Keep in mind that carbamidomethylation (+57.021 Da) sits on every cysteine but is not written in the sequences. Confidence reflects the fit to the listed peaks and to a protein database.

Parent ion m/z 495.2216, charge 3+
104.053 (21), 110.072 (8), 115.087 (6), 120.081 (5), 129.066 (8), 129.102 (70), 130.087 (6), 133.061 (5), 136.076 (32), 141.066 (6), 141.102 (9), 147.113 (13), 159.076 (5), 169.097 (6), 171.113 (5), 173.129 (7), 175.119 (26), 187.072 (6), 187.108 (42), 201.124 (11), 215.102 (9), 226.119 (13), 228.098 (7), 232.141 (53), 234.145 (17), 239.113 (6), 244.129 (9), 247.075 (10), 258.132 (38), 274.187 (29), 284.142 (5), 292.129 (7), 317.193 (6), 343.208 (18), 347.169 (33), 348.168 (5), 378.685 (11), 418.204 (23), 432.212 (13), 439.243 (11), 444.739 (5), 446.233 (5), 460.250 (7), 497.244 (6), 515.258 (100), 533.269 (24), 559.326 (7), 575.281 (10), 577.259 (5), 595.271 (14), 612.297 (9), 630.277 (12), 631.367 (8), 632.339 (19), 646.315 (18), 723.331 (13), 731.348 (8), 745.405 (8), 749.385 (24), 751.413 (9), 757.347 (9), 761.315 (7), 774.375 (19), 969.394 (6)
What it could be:
#1 DKSTYQMDPAN[Deamidated]GR, high, 99%
Modifications: deamidation on N11; Formula: C60H94N18O24S; Theoretical neutral mass: 1482.6409 Da; Precursor error: +1.4 ppm; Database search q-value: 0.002; Order not shown by the fragments: D1-K2, S3-T4, M7-D8
Ions assigned:
y5: 515.258
y2: 232.141
y5++: 258.132
y3: 347.169
immonium Y: 136.076
y1: 175.119
y4: 418.204
immonium M: 104.053
b5: 595.271
b6: 723.331
b4: 432.212
b2-H2O: 226.119
MD internal: 247.075
PA-CO internal: 141.102
b2: 244.129
YQ internal: 292.129
b8: 969.394
PA internal: 169.097
AN[Deamidated] internal: 187.072
AN[Deamidated]-CO internal: 159.076

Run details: For digestion, trypsin was used. Which instrument and fragmentation? Q Exactive and HCD.